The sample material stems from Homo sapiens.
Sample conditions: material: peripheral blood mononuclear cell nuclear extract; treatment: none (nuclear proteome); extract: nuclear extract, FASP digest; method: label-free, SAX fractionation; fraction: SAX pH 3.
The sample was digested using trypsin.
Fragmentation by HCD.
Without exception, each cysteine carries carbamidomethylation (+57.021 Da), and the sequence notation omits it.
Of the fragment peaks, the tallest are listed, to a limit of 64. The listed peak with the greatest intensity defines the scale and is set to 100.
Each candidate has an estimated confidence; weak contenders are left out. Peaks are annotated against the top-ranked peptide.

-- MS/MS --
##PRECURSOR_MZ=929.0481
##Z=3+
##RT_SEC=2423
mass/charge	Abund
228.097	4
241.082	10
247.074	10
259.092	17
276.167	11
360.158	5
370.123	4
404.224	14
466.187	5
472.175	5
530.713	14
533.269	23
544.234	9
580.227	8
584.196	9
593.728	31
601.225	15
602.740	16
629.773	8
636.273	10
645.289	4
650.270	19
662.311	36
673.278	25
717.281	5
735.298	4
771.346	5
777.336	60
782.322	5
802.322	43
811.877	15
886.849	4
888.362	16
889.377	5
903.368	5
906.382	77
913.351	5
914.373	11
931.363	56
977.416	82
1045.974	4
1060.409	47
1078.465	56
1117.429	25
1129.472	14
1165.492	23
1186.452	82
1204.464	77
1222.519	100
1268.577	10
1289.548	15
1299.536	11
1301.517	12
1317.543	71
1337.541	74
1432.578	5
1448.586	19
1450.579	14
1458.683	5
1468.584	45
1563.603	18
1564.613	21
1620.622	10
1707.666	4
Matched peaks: 276.167 -> y_2, 404.224 -> y_3, 533.269 -> y_4, 662.311 -> y_5, 777.336 -> y_6, 906.382 -> y_7, 977.416 -> y_8, 1078.465 -> y_9, 1165.492 -> y_10, 1222.519 -> y_11, 1337.541 -> y_12, 1468.584 -> y_13, 544.234 -> b_4, 673.278 -> b_5, 802.322 -> b_6, 931.363 -> b_7, 466.187 -> b_7 2+, 1060.409 -> b_8, 530.713 -> b_8 2+, 1117.429 -> b_9, 1204.464 -> b_10, 602.740 -> b_10 2+, 1317.543 -> b_11, 1448.586 -> b_12, 1563.603 -> b_13, 1620.622 -> b_14, 1707.666 -> b_15, 645.289 -> y_5-NH3, 888.362 -> y_7-H2O, 1450.579 -> y_13-H2O, 913.351 -> b_7-H2O, 1186.452 -> b_10-H2O, 593.728 -> b_10-H2O 2+, 1299.536 -> b_11-H2O, 650.270 -> b_11-H2O 2+, 903.368 -> a_7, 1289.548 -> a_11, 241.082 -> int(EE-H2O), 247.074 -> int(MN[+0.9840]), 259.092 -> int(EE), 360.158 -> int(IMN[+0.9840]), 1564.613 -> b_13 isotope
Assignment: REEEEEEEGSIMN[+0.9840]GSTAEDEEQTR, probability 0.99
Mods: deamidation on N13
Chemical formula: C107H169N31O54S
Calculated mass: 2784.1152 Da
Precursor error: +2.6 ppm
Explained intensity: 89%
Bonds covered: 19 of 23
From protein: Nexilin (NEXN, Q0ZGT2)
Protein positions: 555-578
Observed mass: 2784.122 Da
Order taken from the database: R1-E4, T23-R24